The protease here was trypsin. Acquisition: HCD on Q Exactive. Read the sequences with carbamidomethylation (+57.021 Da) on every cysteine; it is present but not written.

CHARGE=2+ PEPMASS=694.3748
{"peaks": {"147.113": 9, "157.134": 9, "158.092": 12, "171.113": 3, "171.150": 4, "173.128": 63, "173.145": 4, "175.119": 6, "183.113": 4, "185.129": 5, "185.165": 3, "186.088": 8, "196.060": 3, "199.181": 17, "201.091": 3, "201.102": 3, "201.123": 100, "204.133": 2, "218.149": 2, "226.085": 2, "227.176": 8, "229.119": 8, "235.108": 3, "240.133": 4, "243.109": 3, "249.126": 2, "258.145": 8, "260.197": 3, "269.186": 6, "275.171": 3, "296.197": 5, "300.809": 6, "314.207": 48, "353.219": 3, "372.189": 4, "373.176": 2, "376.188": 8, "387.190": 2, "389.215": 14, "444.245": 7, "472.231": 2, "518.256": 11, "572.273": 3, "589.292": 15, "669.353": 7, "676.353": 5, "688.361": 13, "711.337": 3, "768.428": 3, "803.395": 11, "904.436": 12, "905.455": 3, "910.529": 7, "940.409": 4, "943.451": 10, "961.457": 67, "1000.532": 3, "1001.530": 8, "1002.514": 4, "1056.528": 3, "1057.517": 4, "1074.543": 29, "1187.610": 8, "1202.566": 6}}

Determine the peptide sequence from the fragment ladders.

Charge 2+ and m/z 694.3748 put the neutral mass of the precursor at 1386.735 Da.

y-ion series, C-terminus onward, starting at 19.018 (water plus a proton):
y1 147.113: +128.095 = K
y2 275.171: +128.058 = Q
y3 389.215: +114.044 = N
y4 518.256: +129.041 = E
y5 589.292: +71.036 = A
y6 688.361: +99.069 = V
y7 803.395: +115.034 = D
y8 904.436: +101.041 = T
y9 961.457: +57.021 = G
y10 1074.543: +113.086 = L/I
Intact peptide (MH+) less the final y ion: 313.20 = an unread stretch

We read the b series from the N-terminus, starting from a proton (1.007):
b2 201.123: +200.116 = a gap that fits L/I + S, or T + V (order open)
b3 314.207: +113.084 = L/I

From these steps alone: [gap 200.116]LLGTDVAENQK. Each L may be isoleucine.

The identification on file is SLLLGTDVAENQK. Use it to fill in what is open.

200.116: SL, 200.116 by calculation
Peptide mass: 1386.735 Da (calculated).

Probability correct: 99%
Assigned peaks:
147.113: y1
171.113: int. LG
173.128: a2
183.113: b2-H2O
199.181: int. LL-CO
201.123: b2
227.176: int. LL
243.109: int. NQ
258.145: y2-NH3
275.171: y2
296.197: b3-H2O
314.207: b3
372.189: y3-NH3
389.215: y3
472.231: y9-H2O^2
518.256: y4
572.273: y5-NH3
589.292: y5
688.361: y6
803.395: y7
904.436: y8
943.451: y9-H2O
961.457: y9
1056.528: y10-H2O
1057.517: y10-NH3
1074.543: y10